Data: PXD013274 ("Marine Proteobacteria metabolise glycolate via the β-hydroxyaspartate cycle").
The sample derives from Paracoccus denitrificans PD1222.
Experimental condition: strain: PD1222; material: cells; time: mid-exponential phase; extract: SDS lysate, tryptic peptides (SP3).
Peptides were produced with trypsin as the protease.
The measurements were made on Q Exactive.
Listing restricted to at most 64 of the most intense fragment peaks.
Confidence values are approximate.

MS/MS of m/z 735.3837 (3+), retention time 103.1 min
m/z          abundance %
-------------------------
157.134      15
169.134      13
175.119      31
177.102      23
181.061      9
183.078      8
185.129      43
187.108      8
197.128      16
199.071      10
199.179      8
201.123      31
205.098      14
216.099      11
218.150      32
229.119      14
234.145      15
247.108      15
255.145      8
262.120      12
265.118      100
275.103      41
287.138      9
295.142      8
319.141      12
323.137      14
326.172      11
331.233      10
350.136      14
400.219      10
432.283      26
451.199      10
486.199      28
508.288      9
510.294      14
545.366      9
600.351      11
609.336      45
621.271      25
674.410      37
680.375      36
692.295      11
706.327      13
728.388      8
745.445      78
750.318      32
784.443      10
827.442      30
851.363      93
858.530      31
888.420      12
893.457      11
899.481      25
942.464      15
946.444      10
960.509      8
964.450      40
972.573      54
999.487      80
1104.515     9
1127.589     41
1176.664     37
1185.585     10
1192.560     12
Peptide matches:
* LASQLTGLDIDILTEEEESK, probable, 90%
Modified residues: none
Theoretical neutral mass: 2203.1107 Da
Mass error: +8.4 ppm
Explained intensity: 24%
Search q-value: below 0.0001
Protein match: Transcription termination/antitermination protein NusA (nusA, A1B585)
Precursor neutral mass: 2203.129 Da
Stretches of unproven order: L1-A2, S3-Q4, L5-D9, S19-K20
Fragment ions: y2+ = 234.145, y5+ = 621.271, y6+ = 750.318, y7+ = 851.363, y8+ = 964.450, y10+ = 1192.560, b2+ = 185.129, b4+ = 400.219, b9+ = 899.481, b11+ = 1127.589, y8-H2O+ = 946.444, a2+ = 157.134